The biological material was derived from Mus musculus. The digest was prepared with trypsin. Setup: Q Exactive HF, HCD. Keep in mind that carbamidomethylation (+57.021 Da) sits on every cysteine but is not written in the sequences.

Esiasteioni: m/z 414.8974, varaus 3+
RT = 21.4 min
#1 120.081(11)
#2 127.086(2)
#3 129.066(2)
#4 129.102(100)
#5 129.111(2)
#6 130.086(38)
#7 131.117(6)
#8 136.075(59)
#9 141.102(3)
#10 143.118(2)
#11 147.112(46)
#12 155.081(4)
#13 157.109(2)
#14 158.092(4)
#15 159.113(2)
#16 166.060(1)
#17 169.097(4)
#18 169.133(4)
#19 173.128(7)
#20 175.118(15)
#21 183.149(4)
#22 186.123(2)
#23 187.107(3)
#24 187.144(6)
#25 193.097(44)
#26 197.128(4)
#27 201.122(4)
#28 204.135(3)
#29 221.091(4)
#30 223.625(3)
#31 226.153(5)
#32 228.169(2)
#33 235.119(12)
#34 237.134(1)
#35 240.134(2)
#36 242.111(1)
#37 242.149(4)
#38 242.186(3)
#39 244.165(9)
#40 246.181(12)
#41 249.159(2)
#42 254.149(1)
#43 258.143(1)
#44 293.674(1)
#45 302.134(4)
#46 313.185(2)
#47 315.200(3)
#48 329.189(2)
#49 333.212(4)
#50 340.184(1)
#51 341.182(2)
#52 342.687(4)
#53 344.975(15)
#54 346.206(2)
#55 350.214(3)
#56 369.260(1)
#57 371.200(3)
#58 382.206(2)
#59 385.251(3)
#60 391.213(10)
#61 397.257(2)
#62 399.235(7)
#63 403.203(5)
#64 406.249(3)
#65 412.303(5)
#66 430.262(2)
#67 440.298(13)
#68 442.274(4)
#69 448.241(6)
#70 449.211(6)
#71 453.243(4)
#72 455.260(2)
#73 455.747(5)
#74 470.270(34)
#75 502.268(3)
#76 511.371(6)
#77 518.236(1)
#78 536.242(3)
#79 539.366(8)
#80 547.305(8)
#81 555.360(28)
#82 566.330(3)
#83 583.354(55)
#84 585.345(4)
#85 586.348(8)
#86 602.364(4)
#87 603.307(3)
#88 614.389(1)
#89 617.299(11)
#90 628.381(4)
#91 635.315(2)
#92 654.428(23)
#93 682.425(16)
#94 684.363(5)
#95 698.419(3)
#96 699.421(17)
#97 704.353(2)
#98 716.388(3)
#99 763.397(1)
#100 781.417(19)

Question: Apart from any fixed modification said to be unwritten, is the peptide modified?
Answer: Negative.

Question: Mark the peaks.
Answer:
| m/z | ion |
|---|---|
| 129.102 | y1-H2O |
| 136.075 | immonium Y |
| 147.112 | y1 |
| 193.097 | a2 |
| 130.086 | y1-NH3 |
| 781.417 | y7 |
| 246.181 | y2 |
| 391.213 | y7^2 |
| 547.305 | y5 |
| 448.241 | y4 |
| 449.211 | int(PHVD) |
| 684.363 | y6 |
| 455.747 | b8^2 |
| 302.134 | int(VDS) |
| 221.091 | b2 |
| 342.687 | y6^2 |
| 333.212 | y3 |
| 536.242 | int(PHVDS) |
| 315.200 | y3-H2O |
| 382.206 | y7-H2O^2 |
| 455.260 | y8^2 |
| 228.169 | y2-H2O |
| 635.315 | int(PHVDSV) |
| 763.397 | y7-H2O |
| 340.184 | b6-NH3^2 |

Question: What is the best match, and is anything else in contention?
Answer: GYIKPHVDSVK
Certainty: very strong
Probable co-eluting peptide: RIVAVTGAEAQK [z=3] - y3 346.206, b3 369.260, b4 440.298, b5 539.366, y6 603.307, y7 704.353